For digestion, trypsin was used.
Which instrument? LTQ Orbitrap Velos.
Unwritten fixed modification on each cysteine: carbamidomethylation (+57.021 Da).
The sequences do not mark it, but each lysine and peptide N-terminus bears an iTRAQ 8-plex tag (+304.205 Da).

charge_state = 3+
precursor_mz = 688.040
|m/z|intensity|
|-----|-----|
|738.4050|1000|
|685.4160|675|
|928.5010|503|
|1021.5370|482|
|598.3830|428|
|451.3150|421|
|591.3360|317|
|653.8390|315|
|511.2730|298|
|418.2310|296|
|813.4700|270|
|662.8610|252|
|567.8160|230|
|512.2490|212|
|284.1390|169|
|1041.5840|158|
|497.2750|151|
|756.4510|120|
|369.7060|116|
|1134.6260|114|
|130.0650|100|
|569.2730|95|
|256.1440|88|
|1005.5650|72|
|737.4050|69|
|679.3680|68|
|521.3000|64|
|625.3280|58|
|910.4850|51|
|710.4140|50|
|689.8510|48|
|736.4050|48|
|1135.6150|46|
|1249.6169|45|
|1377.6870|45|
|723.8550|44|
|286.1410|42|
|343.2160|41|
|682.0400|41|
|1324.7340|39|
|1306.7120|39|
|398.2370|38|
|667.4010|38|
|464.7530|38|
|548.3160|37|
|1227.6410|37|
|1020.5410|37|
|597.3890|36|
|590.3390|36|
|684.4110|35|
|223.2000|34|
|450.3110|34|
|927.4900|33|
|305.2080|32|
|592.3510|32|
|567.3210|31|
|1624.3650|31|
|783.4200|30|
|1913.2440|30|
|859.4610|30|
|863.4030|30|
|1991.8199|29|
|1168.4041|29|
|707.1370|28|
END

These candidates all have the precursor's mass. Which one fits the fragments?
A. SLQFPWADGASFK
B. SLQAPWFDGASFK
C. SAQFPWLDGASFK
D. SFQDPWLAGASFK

Final answer: C, SAQFPWLDGASFK. The number of matched b and y ions is 10 for A, 10 for B, 18 for C and 8 for D.

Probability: 0.99
Fragment matches: 256.14: PW-CO internal | 284.14: PW internal | 286.14: LDG internal | 343.22: y3++ | 398.24: y5-H2O++ | 451.32: y1 | 464.75: y6++ | 512.25: PWLD internal | 521.30: y7++ | 569.27: PWLDG internal | 591.34: b3 | 598.38: y2 | 662.86: y9++ | 667.40: y3-H2O | 682.04: precursor-H2O+++ | 685.42: y3 | 710.41: a4 | 736.41: y10++ | 738.41: b4 | 756.45: y4 | 813.47: y5 | 910.49: y6-H2O | 928.50: y6 | 1021.54: b6 | 1041.58: y7 | 1134.63: b7 | 1306.71: y9-H2O | 1324.73: y9 | 1377.69: b10